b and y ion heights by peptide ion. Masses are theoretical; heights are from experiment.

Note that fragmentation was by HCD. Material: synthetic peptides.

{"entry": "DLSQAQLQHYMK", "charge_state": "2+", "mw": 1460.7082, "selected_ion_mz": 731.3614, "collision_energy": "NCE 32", "ms2": [[147.1128, 25, "y1+"], [229.1183, 74, "b2+"], [278.1533, 28, "y2+"], [316.1503, 17, "b3+"], [410.2127, 2, "y6++"], [441.2166, 33, "y3+"], [444.2089, 9, "b4+"], [474.2420, 2, "y7++"], [509.7606, 11, "y8++"], [511.2567, 3, "b9++"], [515.2460, 20, "b5+"], [573.7899, 8, "y9++"], [578.2755, 61, "y4+"], [617.3058, 56, "y10++"], [643.3046, 7, "b6+"], [673.8479, 6, "y11++"], [706.3341, 34, "y5+"], [756.3887, 7, "b7+"], [819.4182, 53, "y6+"], [884.4472, 2, "b8+"], [947.4767, 44, "y7+"], [1018.5139, 100, "y8+"], [1021.5061, 10, "b9+"], [1146.5724, 18, "y9+"], [1184.5695, 10, "b10+"], [1233.6045, 37, "y10+"], [1315.6100, 8, "b11+"]]}

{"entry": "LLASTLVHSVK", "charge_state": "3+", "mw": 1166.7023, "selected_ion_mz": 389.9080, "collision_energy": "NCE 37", "ms2": [[147.1128, 58, "y1+"], [227.1754, 29, "b2+"], [235.6397, 5, "y4++"], [246.1812, 12, "y2+"], [285.1739, 7, "y5++"], [298.2125, 2, "b3+"], [333.2133, 77, "y3+"], [341.7159, 8, "y6++"], [392.2398, 7, "y7++"], [435.7558, 3, "y8++"], [470.2722, 100, "y4+"], [471.2744, 26, "y9++"], [511.3057, 3, "b10++"], [569.3406, 72, "y5+"], [682.4246, 35, "y6+"], [783.4723, 17, "y7+"], [870.5043, 12, "y8+"], [941.5414, 5, "y9+"]]}

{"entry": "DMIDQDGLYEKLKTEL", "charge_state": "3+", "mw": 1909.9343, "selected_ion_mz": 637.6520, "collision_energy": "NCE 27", "ms2": [[132.1019, 28, "y1+"], [247.0747, 47, "b2+"], [360.1588, 7, "b3+"], [362.1922, 5, "y3+"], [490.2871, 4, "y4+"], [597.3425, 12, "y10++"], [654.8559, 10, "y11++"], [718.8852, 22, "y12++"], [731.4662, 5, "y6+"], [776.3987, 100, "y13++"], [832.9407, 67, "y14++"], [860.5088, 4, "y7+"], [898.4609, 4, "y15++"], [1023.5721, 4, "y8+"]]}

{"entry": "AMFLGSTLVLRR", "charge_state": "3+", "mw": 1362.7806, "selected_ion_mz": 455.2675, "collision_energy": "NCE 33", "ms2": [[175.1190, 59, "y1+"], [203.0849, 13, "b2+"], [350.1533, 4, "b3+"], [422.7718, 5, "y7++"], [451.2825, 58, "y8++"], [507.8246, 55, "y9++"], [581.3588, 100, "y10++"], [646.8790, 7, "y11++"], [901.5578, 5, "y8+"]]}

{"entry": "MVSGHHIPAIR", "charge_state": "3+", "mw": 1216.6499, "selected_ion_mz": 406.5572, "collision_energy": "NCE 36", "ms2": [[175.1190, 52, "y1+"], [228.6501, 2, "y4++"], [288.2030, 5, "y2+"], [353.7216, 6, "y6++"], [359.2401, 6, "y3+"], [422.2510, 8, "y7++"], [456.2929, 100, "y4+"], [569.3770, 41, "y5+"], [706.4359, 52, "y6+"]]}

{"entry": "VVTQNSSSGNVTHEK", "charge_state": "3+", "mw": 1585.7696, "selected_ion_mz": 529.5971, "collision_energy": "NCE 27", "ms2": [[147.1128, 1, "y1+"], [199.1441, 22, "b2+"], [257.6346, 1, "y4++"], [276.1554, 2, "y2+"], [300.1918, 2, "b3+"], [307.1689, 1, "y5++"], [364.1903, 1, "y6++"], [392.7010, 1, "y7++"], [413.2143, 3, "y3+"], [436.2170, 2, "y8++"], [479.7331, 2, "y9++"], [514.2620, 7, "y4+"], [523.2491, 3, "y10++"], [542.2933, 1, "b5+"], [580.2706, 12, "y11++"], [613.3304, 2, "y5+"], [629.3253, 1, "b6+"], [644.2998, 8, "y12++"], [694.8237, 100, "y13++"], [727.3734, 2, "y6+"], [744.3578, 13, "y14++"], [784.3948, 5, "y7+"], [860.4108, 1, "b9+"], [871.4268, 5, "y8+"], [958.4589, 5, "y9+"], [974.4537, 1, "b10+"], [1045.4908, 4, "y10+"], [1159.5338, 9, "y11+"]]}

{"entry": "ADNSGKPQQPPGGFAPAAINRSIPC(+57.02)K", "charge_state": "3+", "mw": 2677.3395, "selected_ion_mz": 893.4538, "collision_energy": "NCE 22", "ms2": [[147.1128, 6, "y1+"], [301.1143, 3, "b3+"], [307.1435, 4, "y2+"], [388.1463, 9, "b4+"], [404.1962, 100, "y3+"], [445.1678, 9, "b5+"], [463.7200, 2, "b9++"], [512.2463, 3, "b10++"], [573.2627, 31, "b6+"], [604.3123, 3, "y5+"], [613.8373, 51, "y11++"], [649.3559, 14, "y12++"], [691.3284, 8, "b14++"], [726.8469, 21, "b15++"], [779.9116, 3, "y15++"], [798.3741, 8, "b8+"], [810.8919, 3, "b17++"], [828.4379, 5, "y16++"], [846.4105, 6, "b18++"], [874.4564, 11, "y7+"], [876.9644, 97, "y17++"], [926.4326, 41, "b9+"], [940.9936, 5, "y18++"], [987.5404, 5, "y8+"], [1053.5493, 75, "y20++"], [1138.0825, 74, "b23++"], [1226.6674, 34, "y11+"], [1266.6243, 5, "b25++"], [1297.7045, 5, "y12+"], [1381.6495, 3, "b14+"], [1452.6866, 11, "b15+"]]}

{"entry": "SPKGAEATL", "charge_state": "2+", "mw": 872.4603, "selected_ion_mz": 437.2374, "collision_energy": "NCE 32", "ms2": [[132.1019, 92, "y1+"], [185.0921, 15, "b2+"], [233.1496, 49, "y2+"], [285.6477, 6, "b6++"], [313.1870, 12, "b3+"], [321.1663, 4, "b7++"], [370.2085, 6, "b4+"], [371.6901, 5, "b8++"], [441.2456, 19, "b5+"], [570.2882, 54, "b6+"], [641.3253, 100, "b7+"], [689.3828, 2, "y7+"], [742.3730, 34, "b8+"]]}

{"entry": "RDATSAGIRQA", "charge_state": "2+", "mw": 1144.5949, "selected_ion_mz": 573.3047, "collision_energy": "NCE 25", "ms2": [[218.1135, 9, "y2+"], [272.1353, 36, "b2+"], [343.1725, 7, "b3+"], [464.7516, 100, "b9++"], [528.7809, 42, "b10++"], [659.3107, 12, "b7+"], [772.3948, 19, "b8+"], [874.4741, 35, "y9+"], [989.5010, 15, "y10+"]]}

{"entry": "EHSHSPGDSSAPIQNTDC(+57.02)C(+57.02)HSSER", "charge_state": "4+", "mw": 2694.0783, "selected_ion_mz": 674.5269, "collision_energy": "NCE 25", "ms2": [[267.1088, 2, "b2+"], [424.1701, 5, "b8++"], [467.6861, 8, "b9++"], [468.1765, 4, "y7++"], [491.1997, 2, "b4+"], [511.2021, 15, "b10++"], [525.6900, 1, "y8++"], [535.2244, 72, "y13+++"], [546.7207, 23, "b11++"], [558.9035, 9, "y14+++"], [576.2139, 3, "y9++"], [578.2318, 4, "b5+"], [595.2471, 3, "b12++"], [633.2353, 6, "y10++"], [651.7891, 3, "b13++"], [675.2845, 69, "b6+"], [697.2646, 14, "y11++"], [706.6252, 8, "y19+++"], [753.8066, 10, "y12++"], [772.8398, 2, "b15++"], [802.3330, 100, "y13++"], [810.3329, 2, "y22+++"], [837.8516, 7, "y14++"], [847.3329, 3, "b8+"], [881.3676, 4, "y15++"], [924.8836, 4, "y16++"], [935.3458, 2, "y7+"], [982.3971, 2, "y17++"], [1092.4341, 14, "b11+"]]}

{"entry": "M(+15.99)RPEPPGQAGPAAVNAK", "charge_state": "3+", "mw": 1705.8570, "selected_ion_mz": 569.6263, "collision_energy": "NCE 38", "ms2": [[147.1128, 20, "y1+"], [216.1343, 3, "y4++"], [218.1499, 9, "y2+"], [265.6232, 8, "b4++"], [304.1438, 13, "b2+"], [314.1496, 33, "b5++"], [332.1928, 33, "y3+"], [335.6978, 32, "y7++"], [362.6760, 7, "b6++"], [364.2085, 4, "y8++"], [391.1867, 6, "b7++"], [431.2613, 20, "y4+"], [455.2160, 11, "b8++"], [490.7346, 9, "b9++"], [502.2984, 20, "y5+"], [530.2391, 100, "b4+"], [573.3355, 26, "y6+"], [589.3198, 4, "y13++"], [627.2919, 46, "b5+"], [670.3882, 34, "y7+"], [727.4097, 38, "y8+"], [781.3661, 29, "b7+"], [798.4468, 23, "y9+"], [909.4247, 13, "b8+"], [983.5269, 6, "y11+"], [1037.4833, 5, "b10+"]]}

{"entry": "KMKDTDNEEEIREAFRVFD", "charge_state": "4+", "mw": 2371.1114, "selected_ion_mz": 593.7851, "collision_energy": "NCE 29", "ms2": [[134.0448, 12, "y1+"], [260.1427, 7, "b2+"], [281.1132, 4, "y2+"], [302.6598, 2, "b5++"], [360.1733, 17, "b6++"], [388.2377, 2, "b3+"], [417.1947, 3, "b7++"], [481.7160, 7, "b8++"], [503.2646, 3, "b4+"], [520.2696, 7, "y8++"], [536.2827, 2, "y4+"], [546.2373, 4, "b9++"], [576.8116, 59, "y9++"], [590.2761, 23, "y14+++"], [604.3123, 6, "b5+"], [610.7586, 6, "b10++"], [641.3329, 47, "y10++"], [683.3511, 5, "y5+"], [704.9993, 16, "y17+++"], [705.8542, 100, "y11++"], [719.3392, 12, "b6+"], [745.3512, 3, "b12++"], [748.6794, 34, "y18+++"], [754.3882, 3, "y6+"], [770.3755, 58, "y12++"], [809.8725, 3, "b13++"], [827.3970, 38, "y13++"], [833.3822, 4, "b7+"], [883.4308, 3, "y7+"], [884.9105, 7, "y14++"], [935.4343, 3, "y15++"], [992.9478, 8, "y16++"], [1056.9952, 2, "y17++"]]}